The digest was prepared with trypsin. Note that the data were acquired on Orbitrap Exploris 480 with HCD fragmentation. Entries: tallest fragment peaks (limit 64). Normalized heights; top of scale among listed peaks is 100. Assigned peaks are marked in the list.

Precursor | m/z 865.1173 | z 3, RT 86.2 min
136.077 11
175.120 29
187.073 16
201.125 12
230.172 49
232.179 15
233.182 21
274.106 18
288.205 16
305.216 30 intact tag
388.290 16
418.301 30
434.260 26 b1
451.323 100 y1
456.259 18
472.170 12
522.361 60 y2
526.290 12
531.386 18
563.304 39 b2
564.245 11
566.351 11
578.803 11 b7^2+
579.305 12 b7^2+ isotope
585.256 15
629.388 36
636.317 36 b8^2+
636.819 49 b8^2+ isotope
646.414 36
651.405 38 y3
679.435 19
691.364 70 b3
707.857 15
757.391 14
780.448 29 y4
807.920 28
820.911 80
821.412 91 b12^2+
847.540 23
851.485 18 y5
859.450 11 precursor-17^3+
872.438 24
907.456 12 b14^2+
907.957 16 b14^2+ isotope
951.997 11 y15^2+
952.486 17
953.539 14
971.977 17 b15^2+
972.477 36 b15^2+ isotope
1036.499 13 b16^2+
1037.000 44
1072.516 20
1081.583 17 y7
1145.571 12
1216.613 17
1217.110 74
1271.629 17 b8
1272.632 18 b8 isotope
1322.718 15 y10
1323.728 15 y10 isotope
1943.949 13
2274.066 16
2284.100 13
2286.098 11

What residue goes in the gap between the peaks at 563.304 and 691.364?
The spacing of 128.060 matches glutamine (Q), whose residue mass is 128.059.

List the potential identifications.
{"(tmtpro)-EEQPPRDDAAVETAEEAK(tmtpro)": 0.99}

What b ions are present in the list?
b1, b2, b3, b7, b8, b12, b14, b15 and b16.